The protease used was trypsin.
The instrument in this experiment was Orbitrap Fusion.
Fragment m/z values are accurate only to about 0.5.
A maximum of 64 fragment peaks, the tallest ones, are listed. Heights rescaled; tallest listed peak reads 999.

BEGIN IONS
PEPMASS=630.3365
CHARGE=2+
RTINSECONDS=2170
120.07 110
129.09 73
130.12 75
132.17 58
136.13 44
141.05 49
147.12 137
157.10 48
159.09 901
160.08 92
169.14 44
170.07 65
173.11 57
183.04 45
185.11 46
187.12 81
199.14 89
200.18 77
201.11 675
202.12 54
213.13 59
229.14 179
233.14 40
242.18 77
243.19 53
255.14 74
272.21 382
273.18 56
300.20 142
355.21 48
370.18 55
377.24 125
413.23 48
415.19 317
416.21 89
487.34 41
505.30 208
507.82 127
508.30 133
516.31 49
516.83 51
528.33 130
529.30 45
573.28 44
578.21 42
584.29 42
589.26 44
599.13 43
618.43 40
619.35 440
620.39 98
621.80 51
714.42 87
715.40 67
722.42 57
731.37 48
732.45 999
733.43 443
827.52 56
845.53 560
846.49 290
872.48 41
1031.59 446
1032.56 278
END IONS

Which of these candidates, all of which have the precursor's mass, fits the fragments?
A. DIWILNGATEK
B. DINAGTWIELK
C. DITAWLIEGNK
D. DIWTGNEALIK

Best fit: A
b and y ions matched to peaks: 12 for A, 6 for B, 5 for C and 7 for D.

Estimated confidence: 99%
Ion assignments:
732.45  y7
159.09  Imm-W
201.11  a2
845.53  y8
1031.59  y9
733.43  y7 iso1
619.35  y6
415.19  b3
846.49  y8 iso1
1032.56  y9 iso1
505.30  y5
229.14  b2
147.12  y1
528.33  b4
377.24  y3
620.39  y6 iso1
416.21  b3 iso1
714.42  y7-H2O
130.12  y1-NH3
129.09  y1-H2O
827.52  y8-H2O
516.31  y9++
529.30  b4 iso1
487.34  y5-H2O